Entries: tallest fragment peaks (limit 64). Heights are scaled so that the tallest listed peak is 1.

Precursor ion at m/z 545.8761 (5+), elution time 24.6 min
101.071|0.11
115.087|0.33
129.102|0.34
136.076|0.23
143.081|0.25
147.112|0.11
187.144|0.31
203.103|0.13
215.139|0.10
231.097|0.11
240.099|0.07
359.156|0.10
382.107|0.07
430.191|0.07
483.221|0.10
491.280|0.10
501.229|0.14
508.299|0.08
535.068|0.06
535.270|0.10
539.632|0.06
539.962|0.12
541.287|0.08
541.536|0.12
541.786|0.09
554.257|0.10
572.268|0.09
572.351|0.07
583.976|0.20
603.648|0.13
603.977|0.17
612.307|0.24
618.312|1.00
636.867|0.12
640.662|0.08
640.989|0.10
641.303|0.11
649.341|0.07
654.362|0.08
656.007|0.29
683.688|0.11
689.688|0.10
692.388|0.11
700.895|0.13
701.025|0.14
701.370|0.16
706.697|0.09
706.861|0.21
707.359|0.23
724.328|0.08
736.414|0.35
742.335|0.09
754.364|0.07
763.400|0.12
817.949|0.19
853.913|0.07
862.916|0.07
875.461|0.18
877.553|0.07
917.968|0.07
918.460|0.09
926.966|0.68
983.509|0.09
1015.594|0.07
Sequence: AATEQASTICDYAQEKGEVIRDKAK (secure)
Modifications: none
Formula: C114H189N33O42S
Precursor error: +1.9 ppm
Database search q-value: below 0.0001
Protein match: DUF883 domain-containing protein (Amuc_0162, B2ULW2)
Protein positions: 49-73
Observed mass: 2724.344 Da
Residues whose order the peaks leave open: T3-Q5, G17-A24
Assigned peaks: y_16+++ (618.312) | y_16++ (926.966) | y_13++ (736.414) | y_1-H2O+ (129.102) | a_2+ (115.087) | internal-TI-CO (187.144) | y_17+++ (656.007) | b_2+ (143.081) | immonium Y (136.076) | y_15+++ (583.976) | y_14++ (817.949) | y_15++ (875.461) | b_5+ (501.229) | internal-TE-CO (203.103) | y_12++ (700.895) | y_11++ (636.867) | internal-TE (231.097) | y_12-NH3++ (692.388) | immonium Q (101.071) | y_1+ (147.112) | b_6-H2O+ (554.257) | internal-TEQ (359.156) | internal-TI (215.139) | b_5-H2O+ (483.221) | y_13+++ (491.280) | y_18+++ (689.688) | y_16-NH3++ (918.460) | b_8-H2O+ (742.335) | y_17++ (983.509) | b_6+ (572.268) | y_9++ (508.299) | y_16-H2O++ (917.968) | y_9+ (1015.594) | internal-ATEQ (430.191) | internal-CDY (382.107) | y_10++ (572.351)

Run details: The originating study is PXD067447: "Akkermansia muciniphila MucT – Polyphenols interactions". Sample species: Akkermansia muciniphila ATCC BAA-835. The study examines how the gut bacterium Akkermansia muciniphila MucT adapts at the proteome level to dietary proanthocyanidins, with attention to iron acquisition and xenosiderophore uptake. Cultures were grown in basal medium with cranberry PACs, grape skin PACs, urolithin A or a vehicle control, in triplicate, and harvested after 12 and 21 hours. Recorded for this sample: strain: MucT (ATCC BAA-835); material: cells; medium: basal medium; treatment: vehicle control; time: 21 h. The digestion used trypsin. Fragmentation: HCD; instrument: Orbitrap Exploris 480.